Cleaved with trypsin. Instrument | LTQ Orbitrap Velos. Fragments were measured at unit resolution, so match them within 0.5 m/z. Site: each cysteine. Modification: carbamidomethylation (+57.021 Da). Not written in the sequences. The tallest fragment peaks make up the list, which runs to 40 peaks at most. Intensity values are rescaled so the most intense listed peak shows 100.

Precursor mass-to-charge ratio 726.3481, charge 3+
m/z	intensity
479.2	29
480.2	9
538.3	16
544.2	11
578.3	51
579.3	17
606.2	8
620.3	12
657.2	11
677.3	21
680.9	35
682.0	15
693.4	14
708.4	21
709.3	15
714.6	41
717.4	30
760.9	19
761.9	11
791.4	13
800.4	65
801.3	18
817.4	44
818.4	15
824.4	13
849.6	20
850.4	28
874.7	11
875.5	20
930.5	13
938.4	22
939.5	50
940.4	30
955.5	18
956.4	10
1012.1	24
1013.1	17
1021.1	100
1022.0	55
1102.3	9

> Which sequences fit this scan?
{"K[Label:13C(6)15N(2)]YEDICPSTHNMDVPNIK[Label:13C(6)15N(2)]": "99%"}

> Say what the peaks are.
ion	m/z
y4	479.2
y5	578.3
y6	693.4
y7	824.4
y8	938.4
y9(2+)	538.3
y12(2+)	680.9
y13(2+)	760.9
y16(2+)	939.5
y17(2+)	1021.1
b4	544.2
b5	657.2
b9	1102.3
b10(2+)	620.3
b11(2+)	677.3
b13(2+)	800.4
b16(2+)	955.5
b13-H2O(2+)	791.4
y14(2+) or b6	817.4
b17(2+) or y17-H2O(2+)	1012.1
y4 M+1	480.2
y5 M+1	579.3

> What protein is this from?
Eukaryotic translation initiation factor 5A-1 (EIF5A, P63241), residues 68 to 85 (shared; other genes: 2).